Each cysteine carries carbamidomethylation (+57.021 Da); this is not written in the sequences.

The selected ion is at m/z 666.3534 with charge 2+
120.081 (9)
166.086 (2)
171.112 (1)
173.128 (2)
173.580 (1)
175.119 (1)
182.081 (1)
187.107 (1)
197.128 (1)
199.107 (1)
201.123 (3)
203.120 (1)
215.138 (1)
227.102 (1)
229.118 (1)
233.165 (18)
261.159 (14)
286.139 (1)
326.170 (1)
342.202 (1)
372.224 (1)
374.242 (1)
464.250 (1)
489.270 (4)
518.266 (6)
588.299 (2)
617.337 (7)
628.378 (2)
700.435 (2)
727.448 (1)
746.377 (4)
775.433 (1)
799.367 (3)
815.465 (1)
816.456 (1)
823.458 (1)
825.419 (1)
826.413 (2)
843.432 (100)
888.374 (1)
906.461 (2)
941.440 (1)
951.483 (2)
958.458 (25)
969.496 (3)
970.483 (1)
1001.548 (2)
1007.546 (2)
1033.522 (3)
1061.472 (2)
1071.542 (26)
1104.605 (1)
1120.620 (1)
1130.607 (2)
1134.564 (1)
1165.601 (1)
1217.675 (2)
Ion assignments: 175.119 is y1+, 518.266 is y5+, 617.337 is y6+, 746.377 is y7+, 843.432 is y8+, 958.458 is y9+, 1071.542 is y10+, 261.159 is b2+, 374.242 is b3+, 489.270 is b4+, 825.419 is y8-H2O+, 233.165 is a2+, 173.128 is internal VT-CO, 199.107 is internal PE-CO, 201.123 is internal VT, 227.102 is internal PE, 229.118 is internal LD, 326.170 is internal LDP, 342.202 is internal LLD, 120.081 is immonium F
Top candidate: FLLDPEVTNAGR, very strong
Modifications: none; Chemical formula: C59H94N16O19; Error: +3.1 ppm; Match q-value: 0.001; Precursor neutral mass: 1330.692 Da; Residues the ladder does not order: F1-L2, T8-G11

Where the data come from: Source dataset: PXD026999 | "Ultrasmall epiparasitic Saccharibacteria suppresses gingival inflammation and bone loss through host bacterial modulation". Species sampled: Schaalia odontolytica. Recorded for this sample: material: cell wall; medium: brain heart infusion (BHI) broth; time: 24 h growth; extract: mutanolysin-released cell wall proteins. Digestion: trypsin. What were the spectra measured on? Orbitrap Fusion.